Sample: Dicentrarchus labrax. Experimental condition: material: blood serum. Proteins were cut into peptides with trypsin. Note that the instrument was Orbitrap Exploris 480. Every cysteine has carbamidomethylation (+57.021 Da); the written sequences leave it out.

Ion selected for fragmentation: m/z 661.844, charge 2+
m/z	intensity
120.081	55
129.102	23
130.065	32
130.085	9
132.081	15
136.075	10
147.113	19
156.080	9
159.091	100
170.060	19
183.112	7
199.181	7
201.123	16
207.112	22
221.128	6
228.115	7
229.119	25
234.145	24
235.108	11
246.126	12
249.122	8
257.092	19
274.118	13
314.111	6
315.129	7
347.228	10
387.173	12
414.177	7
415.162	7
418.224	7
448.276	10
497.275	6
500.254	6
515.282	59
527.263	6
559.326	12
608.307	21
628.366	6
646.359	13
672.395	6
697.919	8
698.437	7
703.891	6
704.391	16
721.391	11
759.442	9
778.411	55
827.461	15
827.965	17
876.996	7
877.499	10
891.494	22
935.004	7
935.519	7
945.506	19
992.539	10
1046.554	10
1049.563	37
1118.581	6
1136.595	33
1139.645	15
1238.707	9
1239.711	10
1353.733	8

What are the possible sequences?
1) WSGTLGLCTISK (0.99)

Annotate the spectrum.
159.091 imm(W); 778.411 y7; 1049.563 y10; 1136.595 y11; 234.145 y2; 129.102 y1-H2O; 891.494 y8; 608.307 y5; 147.113 y1; 274.118 b2; 246.126 a2; 721.391 y6; 347.228 y3; 448.276 y4; 992.539 y9; 130.085 y1-NH3; 414.177 b4-H2O; 527.263 b5-H2O; 1118.581 y11-H2O